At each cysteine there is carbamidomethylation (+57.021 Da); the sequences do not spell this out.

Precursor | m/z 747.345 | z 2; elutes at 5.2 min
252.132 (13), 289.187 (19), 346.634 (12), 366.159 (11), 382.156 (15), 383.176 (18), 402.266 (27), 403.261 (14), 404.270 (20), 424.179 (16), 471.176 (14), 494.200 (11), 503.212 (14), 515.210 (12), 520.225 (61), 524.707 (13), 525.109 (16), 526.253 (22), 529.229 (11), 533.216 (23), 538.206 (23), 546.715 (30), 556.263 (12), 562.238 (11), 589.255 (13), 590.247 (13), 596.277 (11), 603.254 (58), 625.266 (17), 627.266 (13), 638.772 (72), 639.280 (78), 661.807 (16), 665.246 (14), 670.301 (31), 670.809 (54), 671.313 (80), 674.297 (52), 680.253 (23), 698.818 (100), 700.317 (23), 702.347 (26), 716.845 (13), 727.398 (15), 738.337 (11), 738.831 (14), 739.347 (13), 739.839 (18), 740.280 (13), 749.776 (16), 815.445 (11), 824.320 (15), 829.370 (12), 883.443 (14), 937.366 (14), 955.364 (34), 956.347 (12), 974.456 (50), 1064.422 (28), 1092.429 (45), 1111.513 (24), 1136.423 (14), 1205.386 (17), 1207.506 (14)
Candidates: {"PGPMHCSSTHIAAK": "near certain"}
Modified residues: only the fixed ones; Formula: C62H100N20O19S2; Theoretical neutral mass: 1492.6915 Da; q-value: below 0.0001; Precursor neutral mass: 1492.675 Da; Residues whose order the peaks leave open: S8-T9
Fragment matches: 252.13: b3 | 289.19: y3 | 383.18: b4 | 402.27: y4 | 520.23: b5 | 546.72: b10^2 | 556.26: y10^2 | 603.25: b11^2 | 638.77: b12^2 | 661.81: y12-17^2 | 670.30: y12^2 | 674.30: b13^2 | 680.25: b6 | 698.82: y13^2 | 727.40: y7 | 738.34: precursor-18^2 | 738.83: precursor-17^2 | 937.37: b9-18 | 955.36: b9 | 974.46: y9 | 1064.42: a10 | 1092.43: b10 | 1111.51: y10

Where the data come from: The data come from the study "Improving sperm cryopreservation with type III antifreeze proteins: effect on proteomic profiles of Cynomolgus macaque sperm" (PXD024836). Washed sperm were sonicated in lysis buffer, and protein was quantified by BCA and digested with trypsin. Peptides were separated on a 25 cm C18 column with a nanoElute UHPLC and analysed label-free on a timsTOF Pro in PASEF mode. The sample: organism: Macaca fascicularis; material: sperm. enzyme=trypsin. MS used: timsTOF Pro.